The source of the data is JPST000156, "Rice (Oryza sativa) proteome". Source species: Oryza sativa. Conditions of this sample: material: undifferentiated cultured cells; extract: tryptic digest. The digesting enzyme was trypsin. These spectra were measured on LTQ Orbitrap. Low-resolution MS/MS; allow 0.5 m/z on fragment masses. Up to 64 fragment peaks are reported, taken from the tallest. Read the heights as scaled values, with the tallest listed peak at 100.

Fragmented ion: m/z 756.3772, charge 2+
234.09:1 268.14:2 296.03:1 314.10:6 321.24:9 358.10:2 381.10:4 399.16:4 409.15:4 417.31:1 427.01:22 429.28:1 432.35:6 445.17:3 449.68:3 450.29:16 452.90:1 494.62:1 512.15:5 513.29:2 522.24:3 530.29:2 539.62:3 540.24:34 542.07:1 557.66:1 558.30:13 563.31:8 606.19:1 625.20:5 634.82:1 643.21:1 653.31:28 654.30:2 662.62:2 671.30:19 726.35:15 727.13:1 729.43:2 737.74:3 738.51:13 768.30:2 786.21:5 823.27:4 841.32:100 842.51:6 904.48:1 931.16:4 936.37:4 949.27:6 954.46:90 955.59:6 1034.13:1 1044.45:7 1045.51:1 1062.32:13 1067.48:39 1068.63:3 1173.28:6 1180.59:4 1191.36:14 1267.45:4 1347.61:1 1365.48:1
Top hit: EDSLLIDYLESSK
Posterior probability: 0.99
Modifications: none | Elemental formula: C66H106N14O26 | Bond coverage: 10 of 12 | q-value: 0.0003 | Precursor neutral mass: 1510.740 Da | Stretches of unproven order: E1-D2, S12-K13
Annotation:
y7 841.32
y8 954.46
y9 1067.48
b5-H2O 540.24
b6-H2O 653.31
b4-H2O 427.01
b6 671.30
y4 450.29
y6 726.35
b10 1191.36
b5 558.30
b9 1062.32
y3 321.24
y5 563.31
b9-H2O 1044.45
y7 iso1 842.51
y8 iso1 955.59
b8 949.27
b3-H2O 314.10
b7 786.21
y11 1267.45
y8-H2O 936.37
y7-H2O 823.27
y10 1180.59
b4 445.17
y9 iso1 1068.63
a5 530.29
b7-H2O 768.30
b6-H2O iso1 654.30
b9-H2O iso1 1045.51
y2 234.09